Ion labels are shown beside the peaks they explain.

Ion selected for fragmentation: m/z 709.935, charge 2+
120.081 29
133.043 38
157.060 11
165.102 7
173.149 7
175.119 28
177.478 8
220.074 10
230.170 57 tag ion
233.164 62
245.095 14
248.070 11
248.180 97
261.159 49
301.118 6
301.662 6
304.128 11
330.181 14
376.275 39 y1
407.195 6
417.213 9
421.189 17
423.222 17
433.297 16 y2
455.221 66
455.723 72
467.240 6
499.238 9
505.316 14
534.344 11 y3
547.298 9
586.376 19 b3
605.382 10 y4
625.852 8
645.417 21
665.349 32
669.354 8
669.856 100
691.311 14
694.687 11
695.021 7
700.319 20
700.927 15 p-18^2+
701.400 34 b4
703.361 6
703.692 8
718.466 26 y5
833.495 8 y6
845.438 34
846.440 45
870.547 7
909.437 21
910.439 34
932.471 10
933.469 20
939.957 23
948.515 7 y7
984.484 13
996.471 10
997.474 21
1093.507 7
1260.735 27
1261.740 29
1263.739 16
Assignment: LK(+229.16)DDLATGK(+229.16)
Confidence: 0.90
Mods: a TMT 6/10/11-plex tag on K2 and a TMT 6/10/11-plex tag on K9
Elemental formula: C57[13C]8H113N13[15N]2O19
Monoisotopic mass: 1417.8546 Da
From protein: Uncharacterized protein (DQK91_12080, A0A6P1ZIC1)

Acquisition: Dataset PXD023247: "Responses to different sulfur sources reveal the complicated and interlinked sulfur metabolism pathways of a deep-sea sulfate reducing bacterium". Sample organism: Oceanidesulfovibrio marinus. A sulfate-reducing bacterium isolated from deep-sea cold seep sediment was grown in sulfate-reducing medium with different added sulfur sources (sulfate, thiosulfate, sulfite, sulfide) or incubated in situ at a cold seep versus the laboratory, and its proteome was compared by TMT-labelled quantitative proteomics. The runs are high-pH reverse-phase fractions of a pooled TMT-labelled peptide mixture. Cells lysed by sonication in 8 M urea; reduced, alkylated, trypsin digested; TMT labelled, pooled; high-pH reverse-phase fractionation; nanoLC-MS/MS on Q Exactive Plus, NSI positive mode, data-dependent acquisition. Recorded for this sample: run type: fraction series; strain: CS1; material: cells. Digestion protease: trypsin. The instrument was Q Exactive Plus, and the fragmentation method was HCD.